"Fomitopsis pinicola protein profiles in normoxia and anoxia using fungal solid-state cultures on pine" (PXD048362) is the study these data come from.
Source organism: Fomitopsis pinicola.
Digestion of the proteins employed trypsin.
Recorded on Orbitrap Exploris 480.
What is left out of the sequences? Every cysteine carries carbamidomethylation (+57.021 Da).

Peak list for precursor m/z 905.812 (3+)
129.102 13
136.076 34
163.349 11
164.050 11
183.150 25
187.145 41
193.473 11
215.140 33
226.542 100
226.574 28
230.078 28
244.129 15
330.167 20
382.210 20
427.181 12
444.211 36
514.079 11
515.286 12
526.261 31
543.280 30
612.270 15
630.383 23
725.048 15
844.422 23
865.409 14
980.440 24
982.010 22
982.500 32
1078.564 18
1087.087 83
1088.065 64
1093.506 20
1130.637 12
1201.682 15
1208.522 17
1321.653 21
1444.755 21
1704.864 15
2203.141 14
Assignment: TLDNVPIGNSLFDQAGSEKVGALIEK
Match confidence: strong
Monoisotopic mass: 2714.4127 Da | Intensity explained: 41% | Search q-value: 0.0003 | Order not shown by the fragments: T1-L2, P6-I7, G8-F12, D13-Q14, G16-V20, G21-K26
Marked peaks:
y_21++: 1087.09
a_2: 187.15
b_4: 444.21
b_2: 215.14
b_5: 543.28
y_6: 630.38
y_19++: 982.01
y_14: 1444.76
int. PIGN: 382.21
b_3: 330.17
y_21-NH3++: 1078.56
y_12: 1201.68
y_1-H2O: 129.10
a_5: 515.29
y_11: 1130.64
b_4-NH3: 427.18